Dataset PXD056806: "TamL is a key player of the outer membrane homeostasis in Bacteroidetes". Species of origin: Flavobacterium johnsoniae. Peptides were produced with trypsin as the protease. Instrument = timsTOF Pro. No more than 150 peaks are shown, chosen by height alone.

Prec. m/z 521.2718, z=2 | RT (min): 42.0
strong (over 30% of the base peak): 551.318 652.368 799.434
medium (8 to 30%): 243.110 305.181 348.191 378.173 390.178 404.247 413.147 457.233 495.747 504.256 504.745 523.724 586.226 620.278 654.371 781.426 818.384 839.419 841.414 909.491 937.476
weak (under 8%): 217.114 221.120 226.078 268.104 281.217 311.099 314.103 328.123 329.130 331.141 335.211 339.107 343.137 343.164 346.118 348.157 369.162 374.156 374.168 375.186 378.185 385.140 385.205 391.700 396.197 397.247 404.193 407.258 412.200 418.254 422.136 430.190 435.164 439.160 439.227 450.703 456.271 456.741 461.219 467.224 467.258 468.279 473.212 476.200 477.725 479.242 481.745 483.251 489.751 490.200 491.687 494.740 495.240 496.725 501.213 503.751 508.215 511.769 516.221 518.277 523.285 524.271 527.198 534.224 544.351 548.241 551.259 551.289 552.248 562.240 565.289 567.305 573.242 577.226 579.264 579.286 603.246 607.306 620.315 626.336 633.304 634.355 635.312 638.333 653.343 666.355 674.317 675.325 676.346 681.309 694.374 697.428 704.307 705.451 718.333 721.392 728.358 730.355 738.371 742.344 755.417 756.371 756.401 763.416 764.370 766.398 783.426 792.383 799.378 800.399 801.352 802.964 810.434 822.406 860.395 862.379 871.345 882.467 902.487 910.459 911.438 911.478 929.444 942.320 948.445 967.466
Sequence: NQFTFVASK - 0.99
Formula: C48H72N12O14
Precursor mass error: -0.0 ppm
Cleavages seen: 5 of 8
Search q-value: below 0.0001
Order not shown by the fragments: N1-Q2, A7-K9
Fragment matches: {"799.434": "y7", "652.368": "y6", "551.318": "y5", "305.181": "y3", "404.247": "y4", "909.491": "y8-H2O", "781.426": "y7-H2O", "390.178": "b3", "243.110": "b2", "620.278": "b5-H2O", "348.191": "int TFV", "473.212": "b4-H2O", "217.114": "y2-NH3", "910.459": "y8-NH3", "634.355": "y6-H2O", "226.078": "b2-NH3"}